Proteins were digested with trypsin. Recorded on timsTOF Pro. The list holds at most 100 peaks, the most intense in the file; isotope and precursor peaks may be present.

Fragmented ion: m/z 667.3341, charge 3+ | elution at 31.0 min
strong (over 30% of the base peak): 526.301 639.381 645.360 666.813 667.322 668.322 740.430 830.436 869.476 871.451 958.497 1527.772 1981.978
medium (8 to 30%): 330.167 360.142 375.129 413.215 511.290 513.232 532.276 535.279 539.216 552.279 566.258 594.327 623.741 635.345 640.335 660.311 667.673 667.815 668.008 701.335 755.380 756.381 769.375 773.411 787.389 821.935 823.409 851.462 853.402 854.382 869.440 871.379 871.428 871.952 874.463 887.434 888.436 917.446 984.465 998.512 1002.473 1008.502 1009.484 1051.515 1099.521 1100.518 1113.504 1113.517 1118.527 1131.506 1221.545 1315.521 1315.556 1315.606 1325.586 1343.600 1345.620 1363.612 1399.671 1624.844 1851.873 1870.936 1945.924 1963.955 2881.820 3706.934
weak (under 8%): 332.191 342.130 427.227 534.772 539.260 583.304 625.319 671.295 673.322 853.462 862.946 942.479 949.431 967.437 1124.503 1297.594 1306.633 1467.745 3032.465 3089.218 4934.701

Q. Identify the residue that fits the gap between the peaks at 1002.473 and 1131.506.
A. Peak-to-peak difference 129.033; matches glutamate (E), residue mass 129.043.

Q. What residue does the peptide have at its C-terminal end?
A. Residue: lysine (K).

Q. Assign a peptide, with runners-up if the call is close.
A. EETLKGETNEETLLHEK (0.99)

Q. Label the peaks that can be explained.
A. b3-H2O (342.130), b3 (360.142), y3 (413.215), y4 (526.301), b10++ (566.258), b5-H2O (583.304), y5 (639.381), b6-H2O (640.335), y6 (740.430), y13-H2O++ (755.380), b7-H2O (769.375), b7 (787.389), y7-H2O (851.462), y15-NH3++ (862.946), y7 (869.476), y15++ (871.451), y15++ iso1 (871.952), b9-H2O (984.465), y8 (998.512), b9 (1002.473), b10-H2O (1113.504), b10 (1131.506), b12-H2O (1343.600), y12 (1399.671), y13 (1527.772), y16 (1870.936)

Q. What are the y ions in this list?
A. y3, y4, y5, y6, y7, y8, y12, y13, y15 and y16.